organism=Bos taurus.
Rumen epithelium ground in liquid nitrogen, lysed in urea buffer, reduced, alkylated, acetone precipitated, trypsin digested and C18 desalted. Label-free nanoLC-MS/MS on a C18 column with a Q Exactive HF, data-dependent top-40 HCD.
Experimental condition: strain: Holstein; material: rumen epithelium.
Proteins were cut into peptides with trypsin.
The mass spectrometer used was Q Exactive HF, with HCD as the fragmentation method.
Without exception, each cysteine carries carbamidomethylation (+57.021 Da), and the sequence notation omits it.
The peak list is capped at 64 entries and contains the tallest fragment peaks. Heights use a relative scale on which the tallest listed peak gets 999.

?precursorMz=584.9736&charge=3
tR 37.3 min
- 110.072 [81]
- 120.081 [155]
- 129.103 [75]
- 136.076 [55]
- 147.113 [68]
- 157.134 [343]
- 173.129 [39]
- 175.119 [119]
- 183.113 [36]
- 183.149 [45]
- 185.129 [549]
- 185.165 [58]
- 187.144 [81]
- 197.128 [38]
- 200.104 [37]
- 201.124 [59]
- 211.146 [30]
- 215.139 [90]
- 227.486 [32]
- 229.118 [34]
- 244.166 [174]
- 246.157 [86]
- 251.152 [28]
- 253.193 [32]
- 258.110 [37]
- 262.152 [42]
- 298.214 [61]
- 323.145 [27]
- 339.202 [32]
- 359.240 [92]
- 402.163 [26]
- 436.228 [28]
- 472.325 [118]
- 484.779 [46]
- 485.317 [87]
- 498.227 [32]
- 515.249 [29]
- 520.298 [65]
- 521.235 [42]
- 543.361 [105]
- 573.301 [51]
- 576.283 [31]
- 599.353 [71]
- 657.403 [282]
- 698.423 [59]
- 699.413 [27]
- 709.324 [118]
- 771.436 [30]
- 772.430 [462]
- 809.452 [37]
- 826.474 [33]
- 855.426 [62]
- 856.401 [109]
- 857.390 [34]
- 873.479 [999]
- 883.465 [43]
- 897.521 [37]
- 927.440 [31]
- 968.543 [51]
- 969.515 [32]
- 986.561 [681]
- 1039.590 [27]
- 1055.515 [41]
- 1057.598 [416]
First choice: GQHLSDAFAQVNPLQK
Match probability: 90%
Competing matches: none
Mods: none
Chemical formula: C77H121N23O24
Calculated monoisotopic mass: 1751.8955 Da
Share of listed intensity explained: 15%
Precursor neutral mass: 1751.899 Da
Identified fragments: y1 (147.11), y4 (485.32), y5 (599.35), y6 (698.42), y7 (826.47), y8 (897.52), b3 (323.15), b4 (436.23), b7 (709.32), b8 (856.40), b9 (927.44), y1-H2O (129.10), y7-NH3 (809.45), immonium H (110.07), immonium F (120.08)
Another precursor seems to contribute: IALTDNALIAR (2+), giving y1 (175.12), b2 (185.13), y2 (246.16), b3 (298.21), y3 (359.24), y4 (472.33), y5 (543.36), y6 (657.40), y7 (772.43), y8 (873.48), y9 (986.56), y10 (1057.60)